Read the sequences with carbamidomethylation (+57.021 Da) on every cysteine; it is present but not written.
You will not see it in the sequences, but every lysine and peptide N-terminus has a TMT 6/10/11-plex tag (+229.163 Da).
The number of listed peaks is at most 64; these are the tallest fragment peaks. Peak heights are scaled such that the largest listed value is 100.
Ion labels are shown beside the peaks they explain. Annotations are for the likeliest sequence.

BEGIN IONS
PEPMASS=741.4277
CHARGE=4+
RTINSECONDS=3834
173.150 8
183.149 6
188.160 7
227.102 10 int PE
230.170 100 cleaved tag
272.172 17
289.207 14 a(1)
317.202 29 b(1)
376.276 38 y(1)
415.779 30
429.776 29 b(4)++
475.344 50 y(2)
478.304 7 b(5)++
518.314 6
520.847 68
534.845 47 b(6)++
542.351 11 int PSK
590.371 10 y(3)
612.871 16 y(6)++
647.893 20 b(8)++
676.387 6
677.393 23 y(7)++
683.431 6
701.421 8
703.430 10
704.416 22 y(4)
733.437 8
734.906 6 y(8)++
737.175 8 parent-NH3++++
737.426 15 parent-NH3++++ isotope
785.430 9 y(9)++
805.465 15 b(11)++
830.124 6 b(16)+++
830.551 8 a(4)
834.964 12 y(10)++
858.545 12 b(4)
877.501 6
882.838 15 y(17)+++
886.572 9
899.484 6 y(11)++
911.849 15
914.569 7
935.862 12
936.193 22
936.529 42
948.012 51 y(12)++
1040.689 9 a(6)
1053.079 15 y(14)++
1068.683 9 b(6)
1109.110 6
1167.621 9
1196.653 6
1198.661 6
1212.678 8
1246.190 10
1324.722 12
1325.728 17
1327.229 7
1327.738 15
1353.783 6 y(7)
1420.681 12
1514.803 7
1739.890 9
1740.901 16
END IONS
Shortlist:
#1 SPSKPLPEVTDEYKNDVK (0.99)
Elemental formula: C122[13C]16H224N26[15N]4O40; Calculated monoisotopic mass: 2961.6834 Da; Mass error: -0.6 ppm; Measured neutral mass: 2961.682 Da

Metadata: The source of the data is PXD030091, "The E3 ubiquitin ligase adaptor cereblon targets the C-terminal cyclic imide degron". Species in the dataset: Homo sapiens and Bos taurus. The sample: strain: HEK293T; material: cells. Protease for the digest: trypsin. The measurements used Orbitrap Fusion Lumos as the mass spectrometer and HCD for fragmentation.